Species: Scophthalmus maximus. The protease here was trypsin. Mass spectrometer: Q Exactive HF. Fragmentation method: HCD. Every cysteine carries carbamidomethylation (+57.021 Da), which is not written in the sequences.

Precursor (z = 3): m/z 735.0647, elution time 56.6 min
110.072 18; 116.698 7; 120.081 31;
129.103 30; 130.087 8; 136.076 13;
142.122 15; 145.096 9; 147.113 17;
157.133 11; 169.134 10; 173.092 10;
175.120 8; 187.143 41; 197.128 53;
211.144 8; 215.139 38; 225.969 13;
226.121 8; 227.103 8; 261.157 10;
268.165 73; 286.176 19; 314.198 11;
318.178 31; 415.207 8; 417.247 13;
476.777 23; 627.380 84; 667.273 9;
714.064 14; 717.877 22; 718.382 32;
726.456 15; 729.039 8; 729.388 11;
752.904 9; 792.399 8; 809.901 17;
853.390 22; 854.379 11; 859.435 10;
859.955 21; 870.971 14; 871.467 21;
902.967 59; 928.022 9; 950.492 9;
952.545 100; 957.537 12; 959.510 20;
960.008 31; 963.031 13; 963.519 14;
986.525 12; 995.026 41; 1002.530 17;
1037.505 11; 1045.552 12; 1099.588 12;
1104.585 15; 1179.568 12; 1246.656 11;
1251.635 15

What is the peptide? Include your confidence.
1. LTALSVDKEFM[+15.9949]PEVPLVGNK, 0.99

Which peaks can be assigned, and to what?
imm. F = 120.08; y1-H2O+ = 129.10; y1-NH3+ = 130.09; internal TA-CO = 145.10; y1+ = 147.11; internal TA = 173.09; a2+ = 187.14; b2-H2O+ = 197.13; internal PL = 211.14; b2+ = 215.14; internal PE = 227.10; y2+ = 261.16; b3-H2O+ = 268.17; b3+ = 286.18; y6++ = 314.20; y3+ = 318.18; y4+ = 417.25; y9++ = 476.78; y6+ = 627.38; y7+ = 726.46; precursor-NH3+++ = 729.39; y14++ = 809.90; y15++ = 859.44; y16-CH4SO++ = 870.97; y16-CH4SO++ M+1 = 871.47; y16++ = 902.97; y17-H2O++ = 950.49; y9+ = 952.55; b9+ = 957.54; y17++ = 959.51; y17++ M+1 = 960.01; y18-CH4SO++ = 963.03; y18-NH3++ = 986.53; y18++ = 995.03; y19++ = 1045.55; y10+ = 1099.59; b10+ = 1104.59; y11+ = 1246.66; b11+ = 1251.64